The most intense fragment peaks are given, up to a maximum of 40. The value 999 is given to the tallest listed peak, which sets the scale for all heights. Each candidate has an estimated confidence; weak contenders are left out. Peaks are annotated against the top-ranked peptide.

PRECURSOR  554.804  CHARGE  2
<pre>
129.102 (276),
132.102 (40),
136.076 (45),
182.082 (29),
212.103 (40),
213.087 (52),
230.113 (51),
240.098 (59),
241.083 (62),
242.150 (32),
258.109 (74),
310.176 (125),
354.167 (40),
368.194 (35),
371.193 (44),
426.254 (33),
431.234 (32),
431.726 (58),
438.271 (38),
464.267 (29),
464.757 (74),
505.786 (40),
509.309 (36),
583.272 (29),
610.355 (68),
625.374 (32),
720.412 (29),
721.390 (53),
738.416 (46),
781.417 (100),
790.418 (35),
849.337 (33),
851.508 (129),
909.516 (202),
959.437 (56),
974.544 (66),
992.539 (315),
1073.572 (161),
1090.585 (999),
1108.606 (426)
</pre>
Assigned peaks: 182.082 = y1 +Y, 310.176 = y2 +K, 438.271 = y3 +K, 509.309 = y4 +A, 610.355 = y5 +T, 738.416 = y6 +Q, 851.508 = y7 +L, 426.254 = y7(2+), 258.109 = b2 +QE, 371.193 = b3 +L, 464.267 = b8(2+), 720.412 = y6-H2O, 721.390 = y6-NH3, 240.098 = b2-H2O, 241.083 = b2-NH3, 354.167 = b3-NH3, 583.272 = b5-NH3, 781.417 = b7-H2O, 909.516 = b8-H2O, 230.113 = a2, 1108.606 = precursor, 136.076 = immonium Y
Best hit: QELQTAKKY (very strong, 99%)
Chemical formula: C49H81N13O16
Bond coverage: 7 of 8
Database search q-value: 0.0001
Protein's organism: Homo sapiens
Neutral mass: 1107.593 Da
Residues whose order the peaks leave open: Q1-E2

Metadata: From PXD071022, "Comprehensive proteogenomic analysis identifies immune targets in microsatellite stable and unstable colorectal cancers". Sample origin: Homo sapiens. Experimental condition: material: primary tumor tissue (sigmoid colon); clinical group: colon adenocarcinoma; extract: HLA class I peptides (W6/32 immunoprecipitation). The analysis was done without digesting the sample with a protease. Instrument = Orbitrap Ascend.